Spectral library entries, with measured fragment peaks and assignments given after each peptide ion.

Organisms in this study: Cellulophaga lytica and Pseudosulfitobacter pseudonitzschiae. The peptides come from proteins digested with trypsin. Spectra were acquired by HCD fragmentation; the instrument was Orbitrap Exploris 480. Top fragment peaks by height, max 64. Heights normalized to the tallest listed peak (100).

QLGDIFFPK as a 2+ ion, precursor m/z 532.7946
pic 101.071 / 7 "a1"
pic 109.029 / 9
pic 120.081 / 16 "imm F"
pic 127.050 / 5
pic 129.066 / 6
pic 129.102 / 17 "y1-H2O"
pic 133.086 / 14
pic 136.076 / 4
pic 147.112 / 15 "y1"
pic 151.096 / 4
pic 153.055 / 7
pic 159.092 / 4
pic 177.113 / 4
pic 185.093 / 6
pic 195.123 / 9
pic 196.145 / 15
pic 197.129 / 43
pic 199.182 / 5
pic 201.124 / 7
pic 213.088 / 8
pic 214.155 / 26 "a2"
pic 224.140 / 5 "b2-H2O"
pic 225.123 / 16 "b2-NH3"
pic 226.154 / 15 "y2-H2O"
pic 239.148 / 17
pic 242.151 / 4 "b2"
pic 244.166 / 100 "y2"
pic 283.175 / 12
pic 286.141 / 5 "int LGD"
pic 327.201 / 9
pic 351.166 / 7
pic 371.228 / 6
pic 388.185 / 4
pic 391.235 / 34 "y3"
pic 396.187 / 16 "b4-H2O"
pic 397.171 / 23 "b4-NH3"
pic 401.218 / 4
pic 405.202 / 4
pic 433.202 / 8
pic 435.222 / 4
pic 479.190 / 8
pic 479.261 / 5
pic 482.260 / 13
pic 509.267 / 13 "b5-H2O"
pic 510.255 / 14 "b5-NH3"
pic 523.275 / 14
pic 523.787 / 51 "precursor-H2O 2+"
pic 538.303 / 26 "y4"
pic 552.306 / 9
pic 567.303 / 9
pic 580.274 / 6
pic 611.320 / 5
pic 628.346 / 5
pic 651.385 / 22 "y5"
pic 656.341 / 26 "b6-H2O"
pic 657.336 / 9 "b6-NH3"
pic 667.341 / 10
pic 738.378 / 24
pic 766.416 / 7 "y6"
pic 775.417 / 10
pic 803.411 / 24 "b7-H2O"
pic 823.437 / 53 "y7"
pic 851.465 / 8
pic 936.514 / 9 "y8"
Probability correct: 99%

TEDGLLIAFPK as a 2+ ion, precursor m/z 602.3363
pic 101.072 / 4
pic 102.055 / 5 "imm E"
pic 120.081 / 7 "imm F"
pic 129.103 / 11 "y1-H2O"
pic 140.071 / 14
pic 143.118 / 7
pic 147.113 / 9 "y1"
pic 157.061 / 5
pic 159.077 / 4
pic 168.066 / 11
pic 175.072 / 4
pic 185.092 / 14
pic 187.072 / 3
pic 187.144 / 3
pic 203.069 / 5
pic 203.103 / 100 "a2"
pic 213.087 / 3 "b2-H2O"
pic 226.155 / 6 "y2-H2O"
pic 227.176 / 3 "int LL"
pic 231.098 / 52 "b2"
pic 244.166 / 58 "y2"
pic 245.078 / 3 "int ED"
pic 284.198 / 5 "int GLL"
pic 286.140 / 12 "int DGL"
pic 298.213 / 6 "int LIA"
pic 299.162 / 4
pic 305.183 / 3
pic 328.115 / 4 "b3-H2O"
pic 346.126 / 12 "b3"
pic 369.178 / 6
pic 385.136 / 6 "b4-H2O"
pic 391.235 / 27 "y3"
pic 397.175 / 4
pic 399.225 / 12 "int DGLL"
pic 403.145 / 10 "b4"
pic 462.271 / 29 "y4"
pic 468.318 / 4
pic 470.258 / 5
pic 488.233 / 10 "a5"
pic 498.219 / 8 "b5-H2O"
pic 510.256 / 4
pic 512.305 / 6
pic 516.231 / 4 "b5"
pic 575.356 / 31 "y5"
pic 583.345 / 13
pic 593.300 / 3
pic 611.307 / 5 "b6-H2O"
pic 615.387 / 3
pic 617.329 / 8
pic 629.315 / 4 "b6"
pic 685.382 / 4
pic 688.440 / 47 "y6"
pic 694.390 / 6
pic 730.417 / 6
pic 750.927 / 4
pic 801.534 / 8
pic 801.954 / 3
pic 803.434 / 4
pic 858.545 / 27 "y8"
pic 920.510 / 5
pic 973.573 / 91 "y9"
pic 1033.570 / 5
pic 1084.605 / 3 "y10-H2O"
pic 1102.633 / 7
Probability correct: 99%